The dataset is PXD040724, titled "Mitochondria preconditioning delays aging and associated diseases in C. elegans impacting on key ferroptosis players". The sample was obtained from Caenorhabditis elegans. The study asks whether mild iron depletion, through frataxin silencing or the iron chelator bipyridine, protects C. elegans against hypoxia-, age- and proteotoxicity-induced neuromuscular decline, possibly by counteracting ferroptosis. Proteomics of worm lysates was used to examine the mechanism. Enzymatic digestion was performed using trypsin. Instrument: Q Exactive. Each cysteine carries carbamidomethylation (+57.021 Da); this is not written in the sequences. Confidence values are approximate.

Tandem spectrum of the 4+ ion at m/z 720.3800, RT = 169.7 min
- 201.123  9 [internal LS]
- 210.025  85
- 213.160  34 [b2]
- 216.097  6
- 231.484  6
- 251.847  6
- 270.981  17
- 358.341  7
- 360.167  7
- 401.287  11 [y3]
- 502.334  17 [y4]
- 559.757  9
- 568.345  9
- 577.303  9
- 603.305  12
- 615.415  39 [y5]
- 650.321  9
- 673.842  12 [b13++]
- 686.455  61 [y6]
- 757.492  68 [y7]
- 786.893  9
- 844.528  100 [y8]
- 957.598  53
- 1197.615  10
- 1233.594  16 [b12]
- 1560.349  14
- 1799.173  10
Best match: VLATCKGPDAGYIATSGCVLSAALTLIR [fairly confident]
Error: -6.4 ppm; Matched intensity: 57%; Cleavages seen: 9 of 27; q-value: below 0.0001; From protein: Lipid droplet localized protein (ldp-1, Q9GZE9); Taxon: Caenorhabditis elegans; Neutral mass: 2877.491 Da